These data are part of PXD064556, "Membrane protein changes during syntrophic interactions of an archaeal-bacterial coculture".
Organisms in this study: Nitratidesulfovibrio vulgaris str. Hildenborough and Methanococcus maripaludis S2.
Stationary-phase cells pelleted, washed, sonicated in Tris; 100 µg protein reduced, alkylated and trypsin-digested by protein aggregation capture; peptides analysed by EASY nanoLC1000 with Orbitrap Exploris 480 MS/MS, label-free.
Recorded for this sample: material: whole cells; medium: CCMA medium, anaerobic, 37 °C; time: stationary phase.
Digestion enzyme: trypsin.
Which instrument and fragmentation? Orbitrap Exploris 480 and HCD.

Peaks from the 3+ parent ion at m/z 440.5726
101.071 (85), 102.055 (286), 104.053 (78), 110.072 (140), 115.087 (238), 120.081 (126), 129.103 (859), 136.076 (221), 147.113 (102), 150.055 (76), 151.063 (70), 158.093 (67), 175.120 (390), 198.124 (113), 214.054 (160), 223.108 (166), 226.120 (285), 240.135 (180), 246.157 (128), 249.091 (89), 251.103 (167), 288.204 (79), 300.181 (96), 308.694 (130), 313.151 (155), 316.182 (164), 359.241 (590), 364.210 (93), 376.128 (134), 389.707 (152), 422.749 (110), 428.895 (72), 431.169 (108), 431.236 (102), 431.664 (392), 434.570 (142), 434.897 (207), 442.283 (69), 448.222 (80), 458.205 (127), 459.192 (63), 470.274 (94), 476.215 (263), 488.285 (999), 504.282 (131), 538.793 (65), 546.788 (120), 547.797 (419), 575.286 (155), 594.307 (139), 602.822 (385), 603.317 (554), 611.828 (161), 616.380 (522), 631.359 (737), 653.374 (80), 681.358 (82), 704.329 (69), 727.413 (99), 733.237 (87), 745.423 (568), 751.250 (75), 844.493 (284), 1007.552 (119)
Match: PQSYVEKEAIR
Match confidence: 99%
Mods: none; Molecular formula: C58H94N16O19; Mass error: +5.9 ppm; Share of listed intensity explained: 64%; Cleavages seen: 10 of 10; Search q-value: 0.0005; Source protein: Fructose-1,6-bisphosphatase (glpX, Q72BU5); Protein positions: 238-248
Marked peaks:
immonium Q 101.071
immonium E 102.055
immonium Y 136.076
y1-NH3+ 158.093
y1+ 175.120
a2+ 198.124
internal SY-CO 223.108
b2+ 226.120
internal SY 251.103
y2+ 288.204
y5-NH3++ 300.181
y5++ 308.694
b3+ 313.151
y3+ 359.241
y6-H2O++ 364.210
y7++ 422.749
precursor-H2O+++ 434.570
precursor-NH3+++ 434.897
a4+ 448.222
b4-H2O+ 458.205
b4-NH3+ 459.192
y4-H2O+ 470.274
b4+ 476.215
y4+ 488.285
y8++ 504.282
y9-H2O++ 538.793
y9++ 547.797
b5+ 575.286
y10-H2O++ 602.822
y10-NH3++ 603.317
y10++ 611.828
y5+ 616.380
b6+ 704.329
y6-H2O+ 727.413
y6+ 745.423
y7+ 844.493
y8+ 1007.552